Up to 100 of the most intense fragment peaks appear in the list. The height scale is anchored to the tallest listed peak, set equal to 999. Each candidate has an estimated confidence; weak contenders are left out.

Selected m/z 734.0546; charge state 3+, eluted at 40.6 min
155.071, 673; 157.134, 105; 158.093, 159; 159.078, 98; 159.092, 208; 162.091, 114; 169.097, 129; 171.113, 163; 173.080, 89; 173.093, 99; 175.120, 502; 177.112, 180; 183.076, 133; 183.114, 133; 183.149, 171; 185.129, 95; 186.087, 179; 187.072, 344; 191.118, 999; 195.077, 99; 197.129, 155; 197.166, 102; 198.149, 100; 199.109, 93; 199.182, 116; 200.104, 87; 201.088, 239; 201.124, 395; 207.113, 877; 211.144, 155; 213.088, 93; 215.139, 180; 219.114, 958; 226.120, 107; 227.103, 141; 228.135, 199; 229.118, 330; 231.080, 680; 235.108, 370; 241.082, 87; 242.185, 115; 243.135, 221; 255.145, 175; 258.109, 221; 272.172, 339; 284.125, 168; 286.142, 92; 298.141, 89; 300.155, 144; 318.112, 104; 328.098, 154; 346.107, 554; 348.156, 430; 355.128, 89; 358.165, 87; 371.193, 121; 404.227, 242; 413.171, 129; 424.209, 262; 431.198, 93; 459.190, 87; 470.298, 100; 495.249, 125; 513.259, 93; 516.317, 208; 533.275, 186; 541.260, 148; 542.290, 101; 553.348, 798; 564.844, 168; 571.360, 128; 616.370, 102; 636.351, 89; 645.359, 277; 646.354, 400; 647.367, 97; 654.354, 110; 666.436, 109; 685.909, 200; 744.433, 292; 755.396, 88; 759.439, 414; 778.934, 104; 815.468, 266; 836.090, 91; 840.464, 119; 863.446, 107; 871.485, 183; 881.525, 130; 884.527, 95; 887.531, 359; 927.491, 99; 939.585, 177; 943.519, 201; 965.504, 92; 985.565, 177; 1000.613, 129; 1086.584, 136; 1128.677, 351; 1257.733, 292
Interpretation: (fo)-MADLNAADLEGAIKIIEGTAR
Probability correct: 0.85
Next best: none close
PTMs: formylation on the N-terminus
Precursor mass error: +9.7 ppm
Share of listed intensity explained: 27%
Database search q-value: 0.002
Order not fixed by the main ion series: M1-A2, N5-A6, A7-D8, G11-A12, G18-A20
Peak annotations:
175.120,y1
404.227,y4
533.275,y5
646.354,y6
759.439,y7
887.531,y8
1000.613,y9
1128.677,y11
564.844,y11²⁺
1257.733,y12
685.909,y13²⁺
778.934,y15²⁺
871.485,y17²⁺
231.080,b2
346.107,b3
459.190,b4
158.093,y1-NH3
328.098,b3-H2O
318.112,a3
431.198,a4
258.109,internal AAD
300.155,internal ADL
371.193,internal AADL

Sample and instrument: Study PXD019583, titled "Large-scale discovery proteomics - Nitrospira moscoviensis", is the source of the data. Source species: Nitrospira moscoviensis. Experimental condition: strain: M-1; genome: NZ_CP011801.1; material: cells; medium: NOB mineral salts medium with nitrite; setting: membrane bioreactor, steady state; extract: membrane protein fraction (DDM solubilised). The proteins had been digested by trypsin. Instrument = Q Exactive.